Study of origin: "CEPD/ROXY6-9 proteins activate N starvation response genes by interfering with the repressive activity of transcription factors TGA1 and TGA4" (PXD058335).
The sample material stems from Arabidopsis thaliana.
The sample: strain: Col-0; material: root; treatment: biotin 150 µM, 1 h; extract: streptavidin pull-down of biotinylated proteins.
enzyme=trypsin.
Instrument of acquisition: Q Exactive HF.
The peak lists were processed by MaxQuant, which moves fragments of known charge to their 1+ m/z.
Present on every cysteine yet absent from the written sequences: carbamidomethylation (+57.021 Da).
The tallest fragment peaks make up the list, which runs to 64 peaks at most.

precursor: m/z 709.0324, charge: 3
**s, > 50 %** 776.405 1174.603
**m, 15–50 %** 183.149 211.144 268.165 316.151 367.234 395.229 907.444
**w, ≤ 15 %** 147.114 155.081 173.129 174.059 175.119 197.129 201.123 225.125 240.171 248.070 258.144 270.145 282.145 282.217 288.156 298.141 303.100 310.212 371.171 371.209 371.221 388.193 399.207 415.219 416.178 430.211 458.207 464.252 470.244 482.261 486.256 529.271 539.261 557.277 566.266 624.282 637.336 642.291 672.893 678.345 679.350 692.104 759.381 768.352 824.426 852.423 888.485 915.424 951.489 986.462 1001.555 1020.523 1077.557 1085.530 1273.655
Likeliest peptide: (-17.03)-QIGISCPIVPGIMPINNYR
Estimated confidence: confident, 99%
Modifications: cyclisation to pyroglutamate on the N-terminus | Formula: C95H153N25O26S2 | Explained intensity: 73% | Bond coverage: 14 of 18 | Protein's organism: Arabidopsis thaliana | Order not shown by the fragments: Q1-I2, P7-I8, N16-Y18
Labelled peaks: 175.12 y1+, 566.27 y4+, 679.35 y5+, 776.41 y6+, 907.44 y7+, 1020.52 y8+, 1077.56 y9+, 1174.60 y10+, 1273.66 y11+, 637.34 y11++, 225.13 b2+, 282.15 b3+, 395.23 b4+, 482.26 b5+, 642.29 b6+, 852.42 b8+, 951.49 b9+, 759.38 y6-NH3+, 464.25 b5-H2O+, 624.28 b6-H2O+, 197.13 a2+, 367.23 a4+, 155.08 int(PG), 173.13 int(IS-CO), 183.15 int(PI-CO), 201.12 int(IS), 211.14 int(PI), 248.07 int(SC), 258.14 int(GIS), 268.17 int(PGI), 310.21 int(PIV), 399.21 int(PGIM), 458.21 int(ISCP), 470.24 int(CPIV)